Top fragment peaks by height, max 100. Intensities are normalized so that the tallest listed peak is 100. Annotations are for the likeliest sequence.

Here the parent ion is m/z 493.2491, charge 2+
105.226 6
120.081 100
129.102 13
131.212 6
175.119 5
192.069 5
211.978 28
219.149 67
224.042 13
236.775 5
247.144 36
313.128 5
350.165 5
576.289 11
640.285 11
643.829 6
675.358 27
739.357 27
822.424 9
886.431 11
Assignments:
120.081	immonium F
175.119	y1+
219.149	a2+
247.144	b2+
576.289	y5-CH4SO+
640.285	y5+
675.358	y6-CH4SO+
739.357	y6+
822.424	y7-CH4SO+
Top hit: VFVNM(ox)FGR
Confidence: 99%
Could also be: none
Modifications: oxidation on M5
Formula: C45H68N12O11S
Calculated mass: 984.4851 Da
Error: -1.5 ppm
Intensity explained: 74%
Bond coverage: 3 of 7
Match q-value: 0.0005
Species: Bacillus subtilis
Measured neutral mass: 984.484 Da

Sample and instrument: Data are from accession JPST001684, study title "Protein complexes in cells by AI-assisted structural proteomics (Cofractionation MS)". The biological source of the sample is Bacillus subtilis subsp. subtilis str. 168. Sample conditions: strain: 168. Proteolysis: trypsin. MS instrument: Q Exactive.